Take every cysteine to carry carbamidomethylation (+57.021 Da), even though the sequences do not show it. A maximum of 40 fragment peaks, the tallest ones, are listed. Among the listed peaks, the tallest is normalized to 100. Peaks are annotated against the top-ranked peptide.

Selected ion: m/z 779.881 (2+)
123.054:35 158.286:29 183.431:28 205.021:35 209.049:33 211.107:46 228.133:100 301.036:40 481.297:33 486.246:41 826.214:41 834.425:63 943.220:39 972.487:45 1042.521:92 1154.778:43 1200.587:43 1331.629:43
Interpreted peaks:
834.425,y7+
486.246,y8++
1042.521,y9+
1200.587,y11+
1331.629,y12+
228.133,b2+
211.107,b2-NH3+
Proposed peptides: {"VQMSAAHTSTQLER": "90%"}
PTMs: none; Theoretical neutral mass: 1557.7569 Da; Matched intensity: 52%; Bond coverage: 5 of 13; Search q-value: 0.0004; Organism: Nitrospira moscoviensis; Neutral mass: 1557.747 Da

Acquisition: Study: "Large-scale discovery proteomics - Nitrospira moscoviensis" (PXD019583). The sample material stems from Nitrospira moscoviensis. Protease for the digest: trypsin. Data acquired on Q Exactive.